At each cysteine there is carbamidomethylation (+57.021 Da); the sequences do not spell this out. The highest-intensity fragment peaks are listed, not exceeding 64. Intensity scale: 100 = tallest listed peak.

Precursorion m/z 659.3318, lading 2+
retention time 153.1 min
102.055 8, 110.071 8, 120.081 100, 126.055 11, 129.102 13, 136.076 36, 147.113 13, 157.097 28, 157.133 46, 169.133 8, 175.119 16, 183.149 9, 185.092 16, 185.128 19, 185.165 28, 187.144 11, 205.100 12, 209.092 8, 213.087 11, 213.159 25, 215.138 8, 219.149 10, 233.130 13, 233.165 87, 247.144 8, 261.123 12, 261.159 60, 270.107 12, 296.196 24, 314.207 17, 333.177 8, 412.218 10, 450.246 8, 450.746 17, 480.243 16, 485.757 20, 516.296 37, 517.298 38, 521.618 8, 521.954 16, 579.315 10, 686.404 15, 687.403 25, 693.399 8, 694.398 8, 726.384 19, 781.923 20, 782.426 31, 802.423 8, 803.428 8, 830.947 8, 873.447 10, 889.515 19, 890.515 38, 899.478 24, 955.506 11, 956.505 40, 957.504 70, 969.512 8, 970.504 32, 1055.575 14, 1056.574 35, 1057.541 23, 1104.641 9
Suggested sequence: YPSPFFVFGEK (prob. 99%)
Modified residues: none
Mass error: +3.7 ppm
Explained intensity: 25%
Bond coverage: 8 of 10
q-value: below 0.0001
Organism: Homo sapiens
Annotation: 120.081 Imm-F | 136.076 Imm-Y | 970.504 y8 | 1057.541 y9 | 485.757 y8^2 | 726.384 y6 | 480.243 y4 | 129.102 y1-H2O | 147.113 y1 | 233.130 a2 | 261.123 b2 | 873.447 y7 | 579.315 y5 | 102.055 Imm-E | 333.177 y3

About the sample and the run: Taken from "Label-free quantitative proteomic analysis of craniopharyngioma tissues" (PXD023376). The sample originates from Homo sapiens. Conditions of this sample: material: tumor tissue; clinical group: adamantinomatous craniopharyngioma. The protease used was trypsin. Note that the data were acquired on Q Exactive Plus with HCD fragmentation.